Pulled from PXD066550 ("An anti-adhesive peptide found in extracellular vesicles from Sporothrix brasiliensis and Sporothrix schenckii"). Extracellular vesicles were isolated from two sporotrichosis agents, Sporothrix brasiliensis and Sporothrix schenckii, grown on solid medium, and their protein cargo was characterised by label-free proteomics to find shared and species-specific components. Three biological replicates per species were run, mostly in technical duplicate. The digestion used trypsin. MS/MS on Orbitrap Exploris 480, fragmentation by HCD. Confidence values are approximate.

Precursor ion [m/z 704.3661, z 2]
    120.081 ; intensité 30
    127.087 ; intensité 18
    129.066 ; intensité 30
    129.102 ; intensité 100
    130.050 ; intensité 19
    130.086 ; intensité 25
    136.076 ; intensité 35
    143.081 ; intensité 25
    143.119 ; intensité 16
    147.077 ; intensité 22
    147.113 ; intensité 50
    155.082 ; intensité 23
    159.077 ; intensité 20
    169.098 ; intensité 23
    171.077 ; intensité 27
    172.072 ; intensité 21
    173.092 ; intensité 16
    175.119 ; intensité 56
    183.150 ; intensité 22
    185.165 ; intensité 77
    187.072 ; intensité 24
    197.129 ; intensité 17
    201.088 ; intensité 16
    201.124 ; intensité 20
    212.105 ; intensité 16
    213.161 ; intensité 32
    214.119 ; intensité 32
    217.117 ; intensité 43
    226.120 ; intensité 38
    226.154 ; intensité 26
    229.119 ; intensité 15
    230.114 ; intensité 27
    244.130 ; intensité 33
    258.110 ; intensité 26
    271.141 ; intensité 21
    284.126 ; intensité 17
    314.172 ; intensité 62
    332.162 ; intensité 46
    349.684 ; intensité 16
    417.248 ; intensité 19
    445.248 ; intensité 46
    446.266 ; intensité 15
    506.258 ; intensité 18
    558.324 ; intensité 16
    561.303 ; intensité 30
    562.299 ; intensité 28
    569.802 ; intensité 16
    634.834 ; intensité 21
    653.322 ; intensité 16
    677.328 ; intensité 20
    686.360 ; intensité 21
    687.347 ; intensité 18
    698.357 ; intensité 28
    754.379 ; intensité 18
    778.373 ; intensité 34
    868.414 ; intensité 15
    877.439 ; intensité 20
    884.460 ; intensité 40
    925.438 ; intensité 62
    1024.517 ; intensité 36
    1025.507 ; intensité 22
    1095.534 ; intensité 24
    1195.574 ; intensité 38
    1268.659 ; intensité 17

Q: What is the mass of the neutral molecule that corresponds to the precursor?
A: Using (m/z − 1.00728) × 2, the mass is 1406.718 Da.

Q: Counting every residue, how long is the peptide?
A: Its length is 14 residues.

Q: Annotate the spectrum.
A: 147.113 y1 +K | 506.258 y5 | 653.322 y6 +F | 754.379 y7 +T | 868.414 y8 +N | 925.438 y9 +G | 1024.517 y10 +V | 1195.574 y12 +GN | 213.161 b2 +LV | 129.102 y1-18 | 130.086 y1-17 | 217.117 y2-17 | 884.460 b9-18 | 185.165 a2 | 271.141 internal-VGN | 120.081 immonium F

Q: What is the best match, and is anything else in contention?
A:
- LVGNVGNTFANSSK (firm)

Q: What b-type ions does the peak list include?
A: b2.